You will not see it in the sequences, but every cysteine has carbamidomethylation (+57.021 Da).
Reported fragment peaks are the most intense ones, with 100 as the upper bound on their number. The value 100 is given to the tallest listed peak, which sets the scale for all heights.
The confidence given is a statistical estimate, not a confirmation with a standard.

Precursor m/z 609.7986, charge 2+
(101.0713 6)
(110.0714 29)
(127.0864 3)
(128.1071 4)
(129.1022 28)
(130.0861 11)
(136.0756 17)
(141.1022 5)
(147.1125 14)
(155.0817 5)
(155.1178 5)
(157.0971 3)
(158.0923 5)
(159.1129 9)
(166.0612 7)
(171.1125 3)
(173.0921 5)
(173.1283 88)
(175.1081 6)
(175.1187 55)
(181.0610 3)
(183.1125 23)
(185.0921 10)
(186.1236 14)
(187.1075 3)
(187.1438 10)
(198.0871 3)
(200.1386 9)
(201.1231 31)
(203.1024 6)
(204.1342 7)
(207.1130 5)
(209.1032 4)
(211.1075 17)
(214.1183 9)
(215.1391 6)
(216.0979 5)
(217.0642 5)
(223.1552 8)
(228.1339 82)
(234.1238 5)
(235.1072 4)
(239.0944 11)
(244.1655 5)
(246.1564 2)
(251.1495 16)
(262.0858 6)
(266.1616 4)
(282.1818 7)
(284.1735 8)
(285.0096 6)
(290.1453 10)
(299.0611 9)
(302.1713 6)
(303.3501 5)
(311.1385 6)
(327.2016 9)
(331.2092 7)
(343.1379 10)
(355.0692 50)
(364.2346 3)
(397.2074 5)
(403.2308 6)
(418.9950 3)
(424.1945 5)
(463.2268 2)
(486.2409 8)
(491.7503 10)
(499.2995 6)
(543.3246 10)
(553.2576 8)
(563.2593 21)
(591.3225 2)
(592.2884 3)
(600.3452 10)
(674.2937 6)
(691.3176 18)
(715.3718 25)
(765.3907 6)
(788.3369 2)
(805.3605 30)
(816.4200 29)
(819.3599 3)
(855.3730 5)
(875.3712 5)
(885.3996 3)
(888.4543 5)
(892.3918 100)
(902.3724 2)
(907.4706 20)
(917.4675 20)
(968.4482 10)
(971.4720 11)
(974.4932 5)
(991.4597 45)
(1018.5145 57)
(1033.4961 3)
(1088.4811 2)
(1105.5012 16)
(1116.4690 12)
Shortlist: {"LNVSNQCIDR": 0.99}
Chemical formula: C48H83N17O18S
Calculated mass: 1217.5823 Da
Error: +0.3 ppm
Explained intensity: 35%
Cleavages seen: 9 of 9
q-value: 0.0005
Observed mass: 1217.583 Da
Explained peaks: {"175.1187": "y1", "290.1453": "y2", "403.2308": "y3", "563.2593": "y4", "691.3176": "y5", "805.3605": "y6", "892.3918": "y7", "991.4597": "y8", "1105.5012": "y9", "553.2576": "y9²⁺", "228.1339": "b2", "327.2016": "b3", "158.0923": "y1-NH3", "674.2937": "y5-NH3", "788.3369": "y6-NH3", "875.3712": "y7-NH3", "1088.4811": "y9-NH3", "211.1075": "b2-NH3", "397.2074": "b4-NH3", "200.1386": "a2", "101.0713": "imm Q"}

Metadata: The sample: organism: microbial mat metagenome (Epsilon- and Gammaproteobacteria); material: filamentous microbial biofilm; setting: shallow-water marine gas vent, about 3 m depth; extract: total protein, Laemmli buffer and urea, in-gel trypsin digest; method: label-free nanoLC-MS/MS, C18, Q Exactive HF, data-dependent acquisition. Proteins were subjected to digestion with trypsin.